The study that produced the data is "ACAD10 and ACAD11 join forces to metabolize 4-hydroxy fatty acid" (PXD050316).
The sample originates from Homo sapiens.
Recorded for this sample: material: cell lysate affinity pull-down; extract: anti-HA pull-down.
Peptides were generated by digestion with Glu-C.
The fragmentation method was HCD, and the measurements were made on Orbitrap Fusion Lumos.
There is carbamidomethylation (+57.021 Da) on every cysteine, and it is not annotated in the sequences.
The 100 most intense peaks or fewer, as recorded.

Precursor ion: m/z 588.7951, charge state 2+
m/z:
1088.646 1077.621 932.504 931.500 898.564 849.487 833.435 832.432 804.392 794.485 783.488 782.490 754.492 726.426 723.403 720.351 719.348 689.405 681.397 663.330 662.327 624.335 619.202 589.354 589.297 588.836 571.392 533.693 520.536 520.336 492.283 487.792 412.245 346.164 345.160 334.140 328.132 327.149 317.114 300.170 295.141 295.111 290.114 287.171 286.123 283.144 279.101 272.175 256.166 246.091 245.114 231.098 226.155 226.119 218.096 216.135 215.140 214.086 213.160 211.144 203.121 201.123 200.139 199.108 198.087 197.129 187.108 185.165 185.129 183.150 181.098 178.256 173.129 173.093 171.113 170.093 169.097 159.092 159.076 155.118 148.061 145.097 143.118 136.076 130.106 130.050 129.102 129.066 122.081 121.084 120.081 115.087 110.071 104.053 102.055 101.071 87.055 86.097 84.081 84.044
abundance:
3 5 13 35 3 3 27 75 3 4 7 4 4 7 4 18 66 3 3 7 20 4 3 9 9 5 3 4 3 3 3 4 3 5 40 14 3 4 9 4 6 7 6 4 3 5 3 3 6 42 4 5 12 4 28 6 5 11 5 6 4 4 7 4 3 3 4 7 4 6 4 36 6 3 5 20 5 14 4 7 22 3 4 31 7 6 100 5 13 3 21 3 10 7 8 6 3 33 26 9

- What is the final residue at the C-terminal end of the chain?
  Glutamate, written E.

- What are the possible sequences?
  - NMVLGPGRGFE: 0.99

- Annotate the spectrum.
  84.044 immonium E-H2O | 86.097 immonium L/I | 87.055 a1 | 102.055 immonium E | 104.053 immonium M | 120.081 immonium F | 121.084 immonium F isotope | 130.050 y1-H2O | 143.118 internal LG-CO | 148.061 y1 | 171.113 internal LG | 185.165 internal VL-CO | 213.160 internal VL | 218.096 a2 | 246.091 b2 | 327.149 b3-H2O | 328.132 b3-NH3 | 334.140 y3-H2O | 345.160 b3 | 346.164 b3 isotope | 662.327 y6 | 663.330 y6 isotope | 719.348 y7 | 720.351 y7 isotope | 832.432 y8 | 833.435 y8 isotope | 931.500 y9 | 932.504 y9 isotope

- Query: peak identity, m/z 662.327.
  m/z: 662.327 | Ion: y6 | Description: the last 6 residues (PGRGFE), charge 1+

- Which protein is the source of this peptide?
  Acyl-CoA dehydrogenase family member 10 (ACAD10, Q6JQN1), residues 898 to 908.

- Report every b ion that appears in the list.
  b2 and b3.

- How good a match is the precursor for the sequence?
  Computed m/z 588.7951, giving -0.1 ppm error.